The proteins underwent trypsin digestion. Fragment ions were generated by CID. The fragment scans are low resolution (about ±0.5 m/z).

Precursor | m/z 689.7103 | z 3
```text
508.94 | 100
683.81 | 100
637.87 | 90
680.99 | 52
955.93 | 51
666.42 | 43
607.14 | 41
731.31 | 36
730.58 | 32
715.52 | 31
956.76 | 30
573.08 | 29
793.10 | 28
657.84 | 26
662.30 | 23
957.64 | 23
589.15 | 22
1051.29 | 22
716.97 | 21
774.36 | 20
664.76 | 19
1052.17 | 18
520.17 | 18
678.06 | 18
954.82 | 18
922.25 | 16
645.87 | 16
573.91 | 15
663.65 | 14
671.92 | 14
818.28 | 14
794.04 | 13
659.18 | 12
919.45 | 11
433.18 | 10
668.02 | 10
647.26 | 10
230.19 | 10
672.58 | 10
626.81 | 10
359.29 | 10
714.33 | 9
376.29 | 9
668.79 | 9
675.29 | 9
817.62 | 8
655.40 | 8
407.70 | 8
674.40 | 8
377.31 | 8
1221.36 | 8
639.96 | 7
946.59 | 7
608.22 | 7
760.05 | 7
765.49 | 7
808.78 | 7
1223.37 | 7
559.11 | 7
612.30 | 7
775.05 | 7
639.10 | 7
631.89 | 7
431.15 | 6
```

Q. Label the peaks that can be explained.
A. y1 at 376.29; b3^2 at 407.70; y2 at 433.18; b5^2 at 508.94; y3 at 520.17; a1 at 559.11; b6^2 at 573.08; y4-H2O at 589.15; y4 at 607.14; y4 iso1 at 608.22; b7^2 at 637.87; b8^2 at 666.42; y11-H2O^2 at 675.29; prec-H2O^3 at 683.81; b9^2 at 731.31; b10-H2O^2 at 765.49; b10^2 at 774.36; y6 at 793.10; y6 iso1 at 794.04; b11-H2O^2 at 808.78; b11^2 at 818.28; y7 at 922.25; y8 at 1051.29; y8 iso1 at 1052.17

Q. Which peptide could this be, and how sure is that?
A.
1. (tmt)-K(tmt)LNSDEEGESSGK(tmt) - 99%

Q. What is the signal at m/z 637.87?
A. m/z 637.87 = b7^2; the first 7 residues (KLNSDEE), charge 2+.

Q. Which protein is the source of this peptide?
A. RNA polymerase-associated protein LEO1 (Leo1, Q5XJE5), residues 628 to 640.

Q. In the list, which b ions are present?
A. b3, b5, b6, b7, b8, b9, b10 and b11.

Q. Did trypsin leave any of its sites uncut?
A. 1 found, after K1.